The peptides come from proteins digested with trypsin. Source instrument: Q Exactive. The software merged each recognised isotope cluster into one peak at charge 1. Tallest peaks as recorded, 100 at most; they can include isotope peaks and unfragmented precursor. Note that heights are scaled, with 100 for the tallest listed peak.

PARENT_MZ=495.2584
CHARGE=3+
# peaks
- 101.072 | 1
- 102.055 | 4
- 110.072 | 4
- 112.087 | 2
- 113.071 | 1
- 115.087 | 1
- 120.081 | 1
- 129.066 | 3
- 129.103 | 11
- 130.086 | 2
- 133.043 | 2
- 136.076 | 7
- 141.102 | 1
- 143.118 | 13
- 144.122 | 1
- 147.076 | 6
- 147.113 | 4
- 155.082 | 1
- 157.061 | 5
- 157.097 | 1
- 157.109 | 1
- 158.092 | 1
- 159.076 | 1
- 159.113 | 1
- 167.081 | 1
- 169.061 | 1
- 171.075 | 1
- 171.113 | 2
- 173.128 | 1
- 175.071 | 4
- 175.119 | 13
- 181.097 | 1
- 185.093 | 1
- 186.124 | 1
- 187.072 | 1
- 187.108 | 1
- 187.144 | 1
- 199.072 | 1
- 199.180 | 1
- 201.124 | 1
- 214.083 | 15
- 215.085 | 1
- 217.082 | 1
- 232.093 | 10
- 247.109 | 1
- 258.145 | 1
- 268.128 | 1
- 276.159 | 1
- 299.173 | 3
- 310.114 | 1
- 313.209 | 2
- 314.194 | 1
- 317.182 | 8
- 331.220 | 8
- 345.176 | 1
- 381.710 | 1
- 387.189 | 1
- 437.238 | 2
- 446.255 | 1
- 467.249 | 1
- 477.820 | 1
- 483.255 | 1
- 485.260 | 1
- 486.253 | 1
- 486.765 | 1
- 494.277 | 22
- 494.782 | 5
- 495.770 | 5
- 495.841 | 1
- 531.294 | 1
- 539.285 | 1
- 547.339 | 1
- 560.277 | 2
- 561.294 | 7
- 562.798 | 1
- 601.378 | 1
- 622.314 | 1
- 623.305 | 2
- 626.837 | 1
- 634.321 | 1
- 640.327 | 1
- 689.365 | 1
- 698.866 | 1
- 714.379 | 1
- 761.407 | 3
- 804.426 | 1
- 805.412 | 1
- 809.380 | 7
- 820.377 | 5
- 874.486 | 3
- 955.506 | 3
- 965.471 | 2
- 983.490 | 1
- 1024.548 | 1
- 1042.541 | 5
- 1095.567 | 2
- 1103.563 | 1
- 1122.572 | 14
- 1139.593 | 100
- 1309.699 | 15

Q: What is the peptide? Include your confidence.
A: SSGIPSTTIHGDRR, 0.99

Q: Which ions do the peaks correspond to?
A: Imm-H at 110.07, Imm-R-NH3 at 112.09, GI-CO internal at 143.12, GI-CO internal M+1 at 144.12, a2+ at 147.08, b2-H2O+ at 157.06, PS-CO internal at 157.10, y1-H2O+ at 157.11, y1-NH3+ at 158.09, PS-H2O internal at 167.08, GI internal at 171.11, b2+ at 175.07, y1+ at 175.12, PS internal at 185.09, b3-H2O+ at 214.08, b3-H2O+ M+1 at 215.09, b3+ at 232.09, SGI internal at 258.15, HGD internal at 310.11, y2-H2O+ at 313.21, y2-NH3+ at 314.19, a4+ at 317.18, y2+ at 331.22, b4+ at 345.18, PSTT internal at 387.19, y12+++ at 437.24, y4-H2O+ at 485.26, y10-H2O++ at 561.29, y5-H2O+ at 622.31, y5-NH3+ at 623.31, y11++ at 626.84, y5+ at 640.33, y13++ at 698.87, y8+ at 955.51, y9+ at 1042.54, y10-NH3+ at 1122.57, y10+ at 1139.59, y12+ at 1309.70